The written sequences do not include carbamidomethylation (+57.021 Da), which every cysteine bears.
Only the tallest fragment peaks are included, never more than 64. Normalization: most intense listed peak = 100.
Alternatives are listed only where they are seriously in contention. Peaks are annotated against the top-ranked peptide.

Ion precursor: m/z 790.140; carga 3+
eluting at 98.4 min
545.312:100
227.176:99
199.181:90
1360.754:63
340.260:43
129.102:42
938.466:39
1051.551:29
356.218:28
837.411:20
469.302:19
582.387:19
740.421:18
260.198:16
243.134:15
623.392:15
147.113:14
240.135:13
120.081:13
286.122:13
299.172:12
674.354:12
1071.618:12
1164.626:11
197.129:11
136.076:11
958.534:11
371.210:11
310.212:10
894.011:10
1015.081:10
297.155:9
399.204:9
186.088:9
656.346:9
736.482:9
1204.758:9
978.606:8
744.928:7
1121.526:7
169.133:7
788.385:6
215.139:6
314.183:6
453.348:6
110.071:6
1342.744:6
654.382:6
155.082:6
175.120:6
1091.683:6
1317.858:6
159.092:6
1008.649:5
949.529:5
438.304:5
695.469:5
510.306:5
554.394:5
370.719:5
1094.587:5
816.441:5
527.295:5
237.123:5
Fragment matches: 129.102: y1-18; 136.076: Imm-Y; 147.113: y1; 155.082: internal-PG; 169.133: internal-PV-28; 186.088: internal-GQ; 197.129: internal-PV; 199.181: a2; 215.139: internal-LT; 227.176: b2; 243.134: internal-LE; 260.198: y2; 286.122: internal-PGM; 299.172: internal-IGQ; 310.212: internal-PVI; 314.183: internal-GQK; 340.260: b3; 356.218: internal-LLE; 399.204: internal-PGMI; 453.348: b4; 469.302: internal-ILLE; 545.312: y5; 554.394: a5; 582.387: b5; 656.346: y6-18; 674.354: y6; 695.469: b6; 744.928: y13^2; 837.411: y7; 894.011: y16^2; 938.466: y8; 949.529: y17-18^2; 958.534: y17^2; 1008.649: b9; 1015.081: y18^2; 1051.551: y9; 1071.618: y19^2; 1164.626: y10; 1204.758: b11; 1317.858: b12; 1342.744: y12-18; 1360.754: y12
Candidate sequences:
1. LILLEIGQKPVILTYEPGMIK (prob. 99%)
Mods: none
Elemental formula: C112H190N24O29S
Monoisotopic mass: 2367.3851 Da
Matched intensity: 83%
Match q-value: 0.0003
Organism: Mus musculus

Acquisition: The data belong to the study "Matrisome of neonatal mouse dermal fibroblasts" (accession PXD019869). The sample derives from Mus musculus. The sample: material: extracellular matrix deposited by neonatal dermal fibroblasts; genotype: wild type; extract: decellularized matrix, urea solubilized, deglycosylated, Lys-C/trypsin digest. Protease used: trypsin. Instrument = LTQ Orbitrap Velos.